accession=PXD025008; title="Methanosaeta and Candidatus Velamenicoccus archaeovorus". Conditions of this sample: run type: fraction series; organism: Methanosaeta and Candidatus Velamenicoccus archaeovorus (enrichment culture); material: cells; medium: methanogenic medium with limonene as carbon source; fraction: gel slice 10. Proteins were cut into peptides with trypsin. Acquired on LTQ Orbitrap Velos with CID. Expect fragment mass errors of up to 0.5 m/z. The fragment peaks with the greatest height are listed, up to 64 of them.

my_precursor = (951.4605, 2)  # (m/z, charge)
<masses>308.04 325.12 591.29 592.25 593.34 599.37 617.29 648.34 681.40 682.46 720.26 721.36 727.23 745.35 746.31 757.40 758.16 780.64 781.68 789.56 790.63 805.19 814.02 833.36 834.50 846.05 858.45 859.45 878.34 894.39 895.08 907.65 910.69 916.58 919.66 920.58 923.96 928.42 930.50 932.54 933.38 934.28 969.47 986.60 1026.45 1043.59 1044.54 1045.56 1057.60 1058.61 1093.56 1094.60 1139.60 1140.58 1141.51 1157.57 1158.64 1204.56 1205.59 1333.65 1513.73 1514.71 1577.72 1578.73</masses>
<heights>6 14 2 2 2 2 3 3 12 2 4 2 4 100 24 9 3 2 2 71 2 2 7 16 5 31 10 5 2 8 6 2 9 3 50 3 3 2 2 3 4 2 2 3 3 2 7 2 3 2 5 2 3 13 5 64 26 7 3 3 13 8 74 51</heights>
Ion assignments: y5 (591.29), y6 +G (648.34), y7 +P (745.35), y8 +I (858.45), y9 +Q (986.60), y10 +A (1057.60), y11 +M[+15.9949] (1204.56), y12 +E (1333.65), y14 +PF (1577.72), y14 2+ (789.56), y15 2+ +I (846.05), y16 2+ +P (894.39), b3 +NPI (325.12), b9 (1044.54), b10 +I (1157.57), y9-NH3 (969.47), b6-NH3 (681.40), b9-H2O (1026.45), b10-H2O (1139.60), b10-NH3 (1140.58), b6-NH3 13C (682.46), y7 13C (746.31), y8 13C (859.45), b9 13C (1045.56), y10 13C (1058.61), b10-NH3 13C (1141.51), b10 13C (1158.64), y11 13C (1205.59), y14 13C (1578.73)
Proposed peptides: {"NPIPFEM[+15.9949]AQIPGPEM[+15.9949]AK": "confident, 99%"}
Modifications: oxidation on M7 and oxidation on M15; Monoisotopic mass: 1900.9063 Da; Precursor neutral mass: 1900.906 Da; Residues the ladder does not order: P4-F5, P13-K17